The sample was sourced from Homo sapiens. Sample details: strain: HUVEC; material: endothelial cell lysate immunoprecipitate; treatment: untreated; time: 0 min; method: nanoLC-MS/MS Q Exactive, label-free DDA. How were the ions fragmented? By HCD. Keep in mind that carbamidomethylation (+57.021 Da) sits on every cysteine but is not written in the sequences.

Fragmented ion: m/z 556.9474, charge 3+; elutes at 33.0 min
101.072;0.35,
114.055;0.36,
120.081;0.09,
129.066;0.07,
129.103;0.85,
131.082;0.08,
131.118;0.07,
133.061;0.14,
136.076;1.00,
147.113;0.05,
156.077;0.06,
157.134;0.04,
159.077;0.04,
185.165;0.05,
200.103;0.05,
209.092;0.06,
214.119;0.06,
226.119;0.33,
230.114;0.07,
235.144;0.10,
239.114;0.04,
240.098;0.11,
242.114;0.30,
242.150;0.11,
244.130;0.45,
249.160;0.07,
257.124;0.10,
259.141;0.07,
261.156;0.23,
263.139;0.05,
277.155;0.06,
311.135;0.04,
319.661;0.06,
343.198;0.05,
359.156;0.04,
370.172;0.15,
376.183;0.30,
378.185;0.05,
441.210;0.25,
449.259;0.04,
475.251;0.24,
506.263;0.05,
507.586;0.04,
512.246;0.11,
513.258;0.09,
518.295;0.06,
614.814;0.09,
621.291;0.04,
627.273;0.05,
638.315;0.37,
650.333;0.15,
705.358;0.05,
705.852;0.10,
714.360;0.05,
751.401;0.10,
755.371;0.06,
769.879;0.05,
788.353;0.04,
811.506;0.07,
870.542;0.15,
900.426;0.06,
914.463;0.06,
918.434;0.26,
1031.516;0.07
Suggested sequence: [Acetyl]-AQQAADKYLYVDKN
Probability: 99%
Modifications: acetylation on the N-terminus
Elemental formula: C74H113N19O25
Theoretical neutral mass: 1667.8155 Da
Precursor mass error: +2.9 ppm
Cleavages seen: 13 of 13
Order not shown by the fragments: none
What each peak is: imm Q = 101.072; b1+ = 114.055; y2++ = 131.082; y1+ = 133.061; imm Y = 136.076; int. QA = 200.103; a2+ = 214.119; int. YV-CO = 235.144; b2+ = 242.114; y2-NH3+ = 244.130; int. YL-CO = 249.160; int. QQ = 257.124; y2+ = 261.156; int. YV = 263.139; int. YL = 277.155; y5++ = 319.661; int. VDK = 343.198; y3-NH3+ = 359.156; b3+ = 370.172; y3+ = 376.183; b7++ = 378.185; b4+ = 441.210; y4+ = 475.251; int. YVDK = 506.263; b5+ = 512.246; y10++ = 614.814; y5-NH3+ = 621.291; b6+ = 627.273; y5+ = 638.315; y11++ = 650.333; y12-H2O++ = 705.358; y12-NH3++ = 705.852; y12++ = 714.360; y6+ = 751.401; b7+ = 755.371; y13-NH3++ = 769.879; b8-H2O+ = 900.426; y7+ = 914.463; b8+ = 918.434; b9+ = 1031.516